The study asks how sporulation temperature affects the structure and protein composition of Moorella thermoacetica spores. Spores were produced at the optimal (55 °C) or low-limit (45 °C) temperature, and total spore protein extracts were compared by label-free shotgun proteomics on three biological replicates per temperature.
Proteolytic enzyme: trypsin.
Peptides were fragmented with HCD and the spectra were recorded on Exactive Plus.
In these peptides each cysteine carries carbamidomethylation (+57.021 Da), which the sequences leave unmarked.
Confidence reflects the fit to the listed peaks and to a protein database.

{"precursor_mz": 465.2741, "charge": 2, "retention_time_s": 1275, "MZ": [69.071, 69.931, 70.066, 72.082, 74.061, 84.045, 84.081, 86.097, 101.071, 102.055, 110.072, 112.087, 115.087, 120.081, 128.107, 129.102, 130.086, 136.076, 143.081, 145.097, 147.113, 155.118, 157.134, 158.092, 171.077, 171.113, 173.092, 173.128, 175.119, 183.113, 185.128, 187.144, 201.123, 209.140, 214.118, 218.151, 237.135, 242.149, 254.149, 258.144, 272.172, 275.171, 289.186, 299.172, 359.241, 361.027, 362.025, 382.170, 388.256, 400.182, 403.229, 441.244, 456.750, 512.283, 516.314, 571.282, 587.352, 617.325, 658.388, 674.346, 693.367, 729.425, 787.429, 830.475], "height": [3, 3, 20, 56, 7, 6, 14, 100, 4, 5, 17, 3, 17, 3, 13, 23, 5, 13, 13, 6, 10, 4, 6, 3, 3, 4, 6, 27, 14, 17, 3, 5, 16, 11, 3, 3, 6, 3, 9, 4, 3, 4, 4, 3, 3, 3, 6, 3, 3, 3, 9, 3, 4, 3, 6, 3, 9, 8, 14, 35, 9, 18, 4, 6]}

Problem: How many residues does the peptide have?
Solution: Peptide length = 10 residues.

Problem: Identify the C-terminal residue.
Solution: Lysine, written K.

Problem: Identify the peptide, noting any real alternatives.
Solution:
#1 VTAAAINAAK: almost certain, 99%

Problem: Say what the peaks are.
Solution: immonium L/I 86.10; immonium V 72.08; a2 173.13; y1-H2O 129.10; y8 729.43; b2-H2O 183.11; b2 201.12; immonium K-NH3 84.08; y7 658.39; y1 147.11; y6 587.35; y4 403.23; b3-H2O 254.15; immonium T 74.06; internal TA-CO 145.10; internal AI-CO 157.13; internal TA 173.09; y9 830.48; y5 516.31; y1-NH3 130.09; y3 289.19; internal AIN 299.17; internal AI 185.13; y2 218.15; internal AAA 214.12
Probable co-eluting peptide: AAIGGGDLQK, charge 2, m/z 465.26; its peaks: b2 143.08; y2 275.17; y3 388.26; y6 617.33; y7 674.35; y8 787.43